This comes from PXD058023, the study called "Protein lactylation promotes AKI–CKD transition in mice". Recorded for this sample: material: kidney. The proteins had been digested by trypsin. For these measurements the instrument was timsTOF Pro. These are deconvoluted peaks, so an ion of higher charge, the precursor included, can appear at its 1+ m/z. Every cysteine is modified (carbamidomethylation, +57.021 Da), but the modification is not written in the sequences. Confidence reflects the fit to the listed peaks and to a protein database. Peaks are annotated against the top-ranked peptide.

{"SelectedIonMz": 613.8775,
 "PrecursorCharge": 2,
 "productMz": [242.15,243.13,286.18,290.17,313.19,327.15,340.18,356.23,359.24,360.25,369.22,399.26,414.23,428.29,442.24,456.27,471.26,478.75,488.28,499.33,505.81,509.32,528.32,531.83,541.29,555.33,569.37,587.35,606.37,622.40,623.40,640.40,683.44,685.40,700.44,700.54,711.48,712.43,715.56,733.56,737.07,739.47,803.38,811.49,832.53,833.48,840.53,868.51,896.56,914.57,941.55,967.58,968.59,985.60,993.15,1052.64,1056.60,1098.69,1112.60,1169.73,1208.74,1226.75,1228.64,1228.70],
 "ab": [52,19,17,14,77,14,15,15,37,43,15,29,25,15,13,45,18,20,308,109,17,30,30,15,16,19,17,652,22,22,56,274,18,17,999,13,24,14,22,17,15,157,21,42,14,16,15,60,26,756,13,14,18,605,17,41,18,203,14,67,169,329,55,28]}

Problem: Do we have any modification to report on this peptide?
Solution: Yep: hydroxyisobutyrylation on K5.

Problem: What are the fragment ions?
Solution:
y(3) +AIR: 359.24
y(4) +E: 488.28
y(5) +V: 587.35
y(6) +L: 700.44
y(7) +K(hib): 914.57
y(8) +A: 985.60
y(9) +L: 1098.69
y(10) +A: 1169.73
b(3) +GAL: 242.15
b(4) +A: 313.19
b(6) +K(hib)L: 640.40
b(7) +V: 739.47
b(8) +E: 868.51
b(10) +AI: 1052.64
y(7)-H2O: 896.56
y(8)-NH3: 968.59
b(6)-H2O: 622.40
a(7): 711.48
parent: 1226.75
internal LAK(hib): 399.26

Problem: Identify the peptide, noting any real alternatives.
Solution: GALAK(hib)LVEAIR
Est. probability: 0.90
Competing matches: nothing close

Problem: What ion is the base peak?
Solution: The m/z 700.44 peak is y(6), meaning the last 6 residues (LVEAIR), charge 1+.

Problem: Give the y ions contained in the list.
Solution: y3, y4, y5, y6, y7, y8, y9 and y10.